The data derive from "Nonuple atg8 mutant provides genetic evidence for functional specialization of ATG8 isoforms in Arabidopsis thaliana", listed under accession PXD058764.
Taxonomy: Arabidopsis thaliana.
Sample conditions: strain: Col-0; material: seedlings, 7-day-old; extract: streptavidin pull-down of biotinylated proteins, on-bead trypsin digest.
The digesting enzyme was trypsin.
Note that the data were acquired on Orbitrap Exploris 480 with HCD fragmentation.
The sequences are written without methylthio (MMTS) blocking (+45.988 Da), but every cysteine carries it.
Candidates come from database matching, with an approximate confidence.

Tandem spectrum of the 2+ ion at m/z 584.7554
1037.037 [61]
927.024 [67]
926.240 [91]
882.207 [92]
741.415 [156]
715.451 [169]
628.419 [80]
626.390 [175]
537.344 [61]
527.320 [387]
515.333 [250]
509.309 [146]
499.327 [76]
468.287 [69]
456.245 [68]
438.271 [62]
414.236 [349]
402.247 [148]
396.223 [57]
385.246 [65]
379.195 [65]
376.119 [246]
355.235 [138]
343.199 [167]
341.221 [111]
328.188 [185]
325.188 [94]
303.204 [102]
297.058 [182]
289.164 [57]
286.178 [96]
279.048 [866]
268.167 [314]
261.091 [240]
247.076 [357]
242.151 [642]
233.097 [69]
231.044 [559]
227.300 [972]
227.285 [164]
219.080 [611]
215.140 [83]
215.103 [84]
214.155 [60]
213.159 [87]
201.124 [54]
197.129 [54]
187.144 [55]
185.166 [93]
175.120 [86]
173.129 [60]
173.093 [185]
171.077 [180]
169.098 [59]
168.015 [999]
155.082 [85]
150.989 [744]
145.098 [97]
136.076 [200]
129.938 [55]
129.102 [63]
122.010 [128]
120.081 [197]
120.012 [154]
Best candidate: ATLQLVDMEC
Chance of being right: 0.99
Modified residues: only the fixed ones; Precursor error: -1.0 ppm; Intensity explained: 41%; Bond coverage: 8 of 9; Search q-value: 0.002; Precursor neutral mass: 1167.496 Da; Peptide ends: one end was not made by the enzyme
Interpreted peaks: a2+ at 145.10 | b2-H2O+ at 155.08 | y1+ at 168.02 | b2+ at 173.09 | b3-H2O+ at 268.17 | y2-H2O+ at 279.05 | b3+ at 286.18 | y2+ at 297.06 | internal TLQ-H2O at 325.19 | internal LVD at 328.19 | internal QLV at 341.22 | internal TLQ at 343.20 | internal LQL at 355.24 | internal DME at 376.12 | b4-H2O+ at 396.22 | b4+ at 414.24 | internal QLVD at 456.25 | a5+ at 499.33 | b5-H2O+ at 509.31 | b5+ at 527.32 | b6+ at 626.39 | b7+ at 741.42